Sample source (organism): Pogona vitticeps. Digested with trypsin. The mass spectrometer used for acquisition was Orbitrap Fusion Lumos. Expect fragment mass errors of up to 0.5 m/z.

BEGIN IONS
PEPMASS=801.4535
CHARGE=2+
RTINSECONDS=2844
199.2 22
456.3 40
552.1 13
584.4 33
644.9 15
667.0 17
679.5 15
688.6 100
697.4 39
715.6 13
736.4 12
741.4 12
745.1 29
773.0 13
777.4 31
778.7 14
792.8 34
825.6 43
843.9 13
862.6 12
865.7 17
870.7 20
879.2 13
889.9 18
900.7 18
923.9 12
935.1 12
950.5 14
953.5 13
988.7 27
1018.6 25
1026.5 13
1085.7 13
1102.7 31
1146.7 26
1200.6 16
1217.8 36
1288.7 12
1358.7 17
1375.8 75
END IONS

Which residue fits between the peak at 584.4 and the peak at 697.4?
Spacing 113.0 -> leucine or isoleucine (L/I), residue mass 113.1.

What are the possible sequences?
{"IISADNYKIQPAIR": "99%"}

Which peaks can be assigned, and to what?
456.3 (y4) | 584.4 (y5) | 697.4 (y6) | 825.6 (y7) | 988.7 (y8) | 1102.7 (y9) | 552.1 (y9^2+) | 1217.8 (y10) | 1288.7 (y11) | 644.9 (y11^2+) | 1375.8 (y12) | 688.6 (y12^2+) | 745.1 (y13^2+) | 777.4 (b7) | 1018.6 (b9) | 1146.7 (b10) | 679.5 (y6-H2O) | 1085.7 (y9-NH3) | 1200.6 (y10-NH3) | 1358.7 (y12-NH3) | 199.2 (a2) | 792.8 (precursor-H2O^2+)